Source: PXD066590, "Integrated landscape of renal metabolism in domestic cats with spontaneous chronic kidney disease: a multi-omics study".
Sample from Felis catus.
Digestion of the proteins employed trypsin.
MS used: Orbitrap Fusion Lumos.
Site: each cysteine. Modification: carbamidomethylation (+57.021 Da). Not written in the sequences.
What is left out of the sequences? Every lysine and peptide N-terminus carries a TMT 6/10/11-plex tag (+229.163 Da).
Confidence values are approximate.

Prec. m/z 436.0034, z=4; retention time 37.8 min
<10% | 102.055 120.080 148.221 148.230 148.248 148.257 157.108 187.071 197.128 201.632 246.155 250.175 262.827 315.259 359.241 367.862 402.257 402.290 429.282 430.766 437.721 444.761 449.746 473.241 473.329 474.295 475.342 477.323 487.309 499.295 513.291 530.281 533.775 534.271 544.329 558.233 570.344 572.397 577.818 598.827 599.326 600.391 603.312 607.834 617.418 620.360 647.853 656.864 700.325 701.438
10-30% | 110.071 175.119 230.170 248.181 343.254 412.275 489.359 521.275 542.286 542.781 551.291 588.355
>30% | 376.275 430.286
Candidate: LSPLGEELRDRAR
Confidence: near certain
Modified residues: only the fixed ones | Elemental formula: C71[13C]4H130N23[15N]O23 | Monoisotopic mass: 1739.9845 Da | Explained intensity: 50% | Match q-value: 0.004 | Protein match: Apolipoprotein A-I (APOA1, A0ABI7YH13) | Protein positions: 214-226 | Organism: Felis catus | Observed mass: 1739.984 Da | Residues whose order the peaks leave open: G5-E7, L8-D10
Assignments:
102.06,immonium E
157.11,y(1)-H2O
175.12,y(1)
187.07,internal-GE
201.63,y(3)++
230.17,intact tag
246.16,y(2)
262.83,y(6)+++
315.26,a(1)
343.25,b(1)
367.86,y(9)+++
402.26,y(3)
402.29,a(2)
412.28,b(2)-H2O
430.29,b(2)
449.75,y(7)-NH3++
542.29,y(9)-H2O++
542.78,y(9)-NH3++
551.29,y(9)++
598.83,y(10)-H2O++
599.33,y(10)-NH3++
607.83,y(10)++